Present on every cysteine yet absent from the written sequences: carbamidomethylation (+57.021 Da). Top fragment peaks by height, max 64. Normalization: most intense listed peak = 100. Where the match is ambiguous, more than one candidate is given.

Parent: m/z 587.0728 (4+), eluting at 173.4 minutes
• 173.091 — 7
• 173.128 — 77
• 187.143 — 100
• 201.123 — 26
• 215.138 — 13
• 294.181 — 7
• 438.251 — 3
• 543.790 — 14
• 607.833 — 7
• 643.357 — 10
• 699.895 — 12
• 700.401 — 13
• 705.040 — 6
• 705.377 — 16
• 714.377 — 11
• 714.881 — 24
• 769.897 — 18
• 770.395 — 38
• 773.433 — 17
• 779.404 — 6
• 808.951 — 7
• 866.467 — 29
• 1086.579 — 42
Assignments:
| m/z | ion |
|---|---|
| 187.143 | a(2) |
| 1086.579 | y(10) |
| 866.467 | y(16)^2 |
| 201.123 | y(2)-17 |
| 773.433 | y(14)^2 |
| 543.790 | y(10)^2 |
| 215.138 | b(2) |
| 700.401 | y(13)^2 13C |
| 699.895 | y(13)^2 |
| 643.357 | y(12)^2 |
| 607.833 | y(11)^2 |
| 808.951 | y(15)^2 |
| 173.091 | int(TA) |
| 438.251 | y(8)^2 |
Proposed sequence: TLQTAVDAFLAKPNDETLKAAK (0.90)
Modified residues: none
Formula: C104H173N27O34
Calculated mass: 2344.2638 Da
Precursor mass error: -0.7 ppm
Backbone bonds with an ion: 9 of 21
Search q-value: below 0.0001
From protein: Imelysin-like domain-containing protein (PP_0913, Q88PD7)
Location: 77-98
Organism: Pseudomonas putida

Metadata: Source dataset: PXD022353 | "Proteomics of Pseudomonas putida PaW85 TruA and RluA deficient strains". This sample is of Pseudomonas putida KT2440 origin. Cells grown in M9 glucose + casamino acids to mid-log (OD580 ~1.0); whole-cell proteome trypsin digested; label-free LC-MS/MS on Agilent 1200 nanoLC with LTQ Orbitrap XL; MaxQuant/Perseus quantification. Digestion of the proteins employed trypsin. The data come from LTQ Orbitrap XL.